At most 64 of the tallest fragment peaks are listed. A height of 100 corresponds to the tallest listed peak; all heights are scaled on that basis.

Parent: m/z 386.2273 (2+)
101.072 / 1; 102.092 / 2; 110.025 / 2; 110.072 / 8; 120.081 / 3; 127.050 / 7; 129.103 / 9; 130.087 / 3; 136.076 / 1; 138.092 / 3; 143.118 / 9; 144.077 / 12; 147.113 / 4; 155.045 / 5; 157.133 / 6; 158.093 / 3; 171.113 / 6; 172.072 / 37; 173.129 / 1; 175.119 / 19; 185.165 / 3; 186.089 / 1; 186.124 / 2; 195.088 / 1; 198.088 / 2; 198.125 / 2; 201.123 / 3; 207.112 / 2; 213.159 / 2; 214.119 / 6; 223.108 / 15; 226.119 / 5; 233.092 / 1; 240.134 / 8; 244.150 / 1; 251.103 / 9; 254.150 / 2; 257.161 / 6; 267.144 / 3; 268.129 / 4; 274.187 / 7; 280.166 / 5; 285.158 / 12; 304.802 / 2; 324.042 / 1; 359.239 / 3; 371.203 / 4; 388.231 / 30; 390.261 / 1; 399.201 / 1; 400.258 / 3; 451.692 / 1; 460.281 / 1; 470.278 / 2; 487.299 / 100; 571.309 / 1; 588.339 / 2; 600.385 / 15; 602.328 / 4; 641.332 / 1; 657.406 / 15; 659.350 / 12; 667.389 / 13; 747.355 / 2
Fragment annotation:
487.299	y(4)
172.072	b(2)
388.231	y(3)
175.119	y(1)
657.406	y(6)
600.385	y(5)
285.158	b(3)
144.077	a(2)
143.118	int(GI-CO)
274.187	y(2)
214.119	int(VN)
257.161	a(3)
171.113	int(GI)
155.045	b(2)-NH3
268.129	b(3)-NH3
371.203	y(3)-NH3
158.093	y(1)-NH3
185.165	int(IV-CO)
267.144	b(3)-H2O
186.124	int(VN-CO)
470.278	y(4)-NH3
213.159	int(IV)
244.150	y(4) 2+
Proposed sequence: NGIVNVR (prob. 0.99)
Mods: none | Formula: C32H58N12O10 | Calculated monoisotopic mass: 770.4399 Da | Mass error: +0.2 ppm | Share of listed intensity explained: 66% | Backbone bonds with an ion: 6 of 6 | Protein: Chaperone protein DnaK (dnaK, P17820) | Observed mass: 770.440 Da | Stretches of unproven order: none

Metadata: Source species: Bacillus subtilis subsp. subtilis str. 168. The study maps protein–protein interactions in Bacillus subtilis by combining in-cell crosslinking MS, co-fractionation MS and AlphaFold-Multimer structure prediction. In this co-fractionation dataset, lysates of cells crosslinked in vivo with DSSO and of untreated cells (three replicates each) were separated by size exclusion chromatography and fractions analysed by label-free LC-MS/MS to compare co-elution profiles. The sample: strain: 168. Proteins were subjected to digestion with trypsin. Measurements were performed with Q Exactive as the instrument.